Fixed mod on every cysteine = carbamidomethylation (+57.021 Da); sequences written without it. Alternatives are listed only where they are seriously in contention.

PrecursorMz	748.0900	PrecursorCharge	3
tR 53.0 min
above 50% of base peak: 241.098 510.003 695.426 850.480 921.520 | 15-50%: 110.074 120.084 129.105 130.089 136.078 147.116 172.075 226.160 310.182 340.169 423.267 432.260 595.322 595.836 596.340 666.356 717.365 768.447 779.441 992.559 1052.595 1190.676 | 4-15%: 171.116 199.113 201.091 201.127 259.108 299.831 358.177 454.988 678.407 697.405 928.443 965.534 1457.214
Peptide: LNVLRVINEPTAAALAYGLDK selected as M+1, 40%; or LN(+0.98)VLRVINEPTAAALAYGLDK, 25%; or LNVLRVIN(+0.98)EPTAAALAYGLDK, 20%
Species: Homo sapiens
Identified fragments, assuming the first: y1-18 (129.105), y1-17 (130.089), immonium Y (136.078), y1 (147.116), b3-17 (310.182), b4-17 (423.267), y5 (595.322), y12^2 (595.836), y12^2+i (596.340), y6 (666.356), y7 (779.441), y8 (850.480), y9 (921.520), y10 (992.559)

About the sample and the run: Sample origin: Homo sapiens. Fragmentation = HCD.